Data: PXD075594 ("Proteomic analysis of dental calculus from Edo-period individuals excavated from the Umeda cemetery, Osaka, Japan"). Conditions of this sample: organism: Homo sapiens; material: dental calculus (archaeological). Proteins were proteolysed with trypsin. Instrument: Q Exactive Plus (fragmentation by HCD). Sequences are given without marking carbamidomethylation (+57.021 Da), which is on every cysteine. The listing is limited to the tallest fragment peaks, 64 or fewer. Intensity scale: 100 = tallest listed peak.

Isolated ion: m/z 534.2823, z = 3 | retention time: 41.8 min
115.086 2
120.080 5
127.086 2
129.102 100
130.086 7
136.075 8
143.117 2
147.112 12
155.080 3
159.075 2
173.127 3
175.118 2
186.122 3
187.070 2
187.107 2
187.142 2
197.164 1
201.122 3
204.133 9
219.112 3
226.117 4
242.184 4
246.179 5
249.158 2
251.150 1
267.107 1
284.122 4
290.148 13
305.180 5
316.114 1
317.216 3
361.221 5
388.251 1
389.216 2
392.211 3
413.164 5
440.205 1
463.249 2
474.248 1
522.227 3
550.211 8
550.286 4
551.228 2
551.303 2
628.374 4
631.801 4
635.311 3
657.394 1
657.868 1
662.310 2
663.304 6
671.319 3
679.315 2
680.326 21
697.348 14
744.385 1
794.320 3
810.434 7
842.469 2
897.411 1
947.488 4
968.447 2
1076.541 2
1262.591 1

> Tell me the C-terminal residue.
Residue: lysine (K).

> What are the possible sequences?
IKPGEEHIFSASTGK (prob. 0.99)

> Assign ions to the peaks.
y1-H2O (129.10) | y13++ (680.33) | y7 (697.35) | y1 (147.11) | y2 (204.13) | y8 (810.43) | y1-NH3 (130.09) | PGEEHI internal (663.30) | imm. F (120.08) | y3 (305.18) | PGEE internal (413.16) | y9 (947.49) | b2 (242.18) | PGE internal (284.12) | y12++ (631.80) | y4 (392.21) | y13-H2O++ (671.32) | y2-H2O (186.12) | y2-NH3 (187.11) | y5 (463.25) | y9++ (474.25) | GEE internal (316.11) | y12 (1262.59)

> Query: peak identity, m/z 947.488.
The ion at m/z 947.488 is y9, corresponding to the last 9 residues (HIFSASTGK), charge 1+.